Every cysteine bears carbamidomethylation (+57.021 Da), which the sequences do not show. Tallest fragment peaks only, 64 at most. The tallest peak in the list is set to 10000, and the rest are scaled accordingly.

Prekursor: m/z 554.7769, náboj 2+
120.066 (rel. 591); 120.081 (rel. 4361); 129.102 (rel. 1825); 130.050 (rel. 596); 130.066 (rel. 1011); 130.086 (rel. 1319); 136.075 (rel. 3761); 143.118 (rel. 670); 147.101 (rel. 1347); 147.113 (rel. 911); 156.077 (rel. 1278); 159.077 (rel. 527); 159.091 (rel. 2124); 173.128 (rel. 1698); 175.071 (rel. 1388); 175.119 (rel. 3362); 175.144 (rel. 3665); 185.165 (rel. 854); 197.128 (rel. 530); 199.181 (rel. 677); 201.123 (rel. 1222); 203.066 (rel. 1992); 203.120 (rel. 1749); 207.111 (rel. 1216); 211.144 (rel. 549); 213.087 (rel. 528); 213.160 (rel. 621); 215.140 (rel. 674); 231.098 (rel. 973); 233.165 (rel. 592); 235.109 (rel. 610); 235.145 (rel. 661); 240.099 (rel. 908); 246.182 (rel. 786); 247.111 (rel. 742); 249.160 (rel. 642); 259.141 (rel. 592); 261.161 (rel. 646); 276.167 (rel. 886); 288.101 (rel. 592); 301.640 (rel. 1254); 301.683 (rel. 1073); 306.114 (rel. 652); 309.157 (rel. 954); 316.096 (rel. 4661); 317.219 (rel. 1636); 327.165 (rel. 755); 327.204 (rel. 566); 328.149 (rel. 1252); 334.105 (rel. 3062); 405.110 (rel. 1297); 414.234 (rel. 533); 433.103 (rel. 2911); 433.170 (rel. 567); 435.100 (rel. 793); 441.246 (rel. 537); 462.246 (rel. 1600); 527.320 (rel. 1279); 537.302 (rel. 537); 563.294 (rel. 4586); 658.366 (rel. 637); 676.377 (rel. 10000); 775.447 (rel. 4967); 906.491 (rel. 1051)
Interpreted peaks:
159.091,immonium W
175.071,a(2)
175.119,y(1)
185.165,int. VL-CO
197.128,int. LT-H2O
203.066,b(2)
213.160,int. VL
215.140,int. LT
259.141,y(2)-NH3
276.167,y(2)
306.114,a(3)
316.096,b(3)-H2O
334.105,b(3)
433.170,b(4)
462.246,y(3)
563.294,y(4)
658.366,y(5)-H2O
676.377,y(5)
775.447,y(6)
906.491,y(7)
Assignment: DSMVLTWTR
Chance of being right: 99%
Calculated mass: 1107.5383 Da
Precursor error: +0.9 ppm
Bonds covered: 7 of 8
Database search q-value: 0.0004
Protein match: Titin (Ttn, A2ASS6)
Order taken from the database: D1-S2

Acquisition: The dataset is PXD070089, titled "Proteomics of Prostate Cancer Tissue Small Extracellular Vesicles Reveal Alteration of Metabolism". Sampled organism(s): Mus musculus. Sample conditions: material: prostate tissue small extracellular vesicles; extract: ultracentrifugation with iodixanol density cushion. The peptides result from digestion with trypsin. The instrument was Q Exactive HF, and the fragmentation method was HCD.